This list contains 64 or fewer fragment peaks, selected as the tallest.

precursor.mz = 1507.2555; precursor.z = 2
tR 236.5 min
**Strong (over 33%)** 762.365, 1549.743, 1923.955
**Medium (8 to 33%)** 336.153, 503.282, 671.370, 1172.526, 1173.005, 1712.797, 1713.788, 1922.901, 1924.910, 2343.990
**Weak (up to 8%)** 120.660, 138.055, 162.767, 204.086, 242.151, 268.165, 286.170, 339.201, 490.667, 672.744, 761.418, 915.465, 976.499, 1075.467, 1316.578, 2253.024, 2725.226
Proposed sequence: TYALQLANTNPLYPDFSTSANNIQIDK isolated at M+1 (60%)
Precursor neutral mass: 3012.496 Da (M+1 peak)
Marked peaks: 1549.743 [y14], 1713.788 [y15 iso1], 1712.797 [y15], 336.153 [b3], 503.282 [y4], 976.499 [b9], 761.418 [b7]

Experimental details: The analysed material came from Homo sapiens. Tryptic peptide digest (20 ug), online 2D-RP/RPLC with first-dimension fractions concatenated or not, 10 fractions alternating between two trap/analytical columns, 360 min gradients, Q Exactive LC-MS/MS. Sample conditions: fraction: 04. The protease here was trypsin. Which fragmentation method? HCD.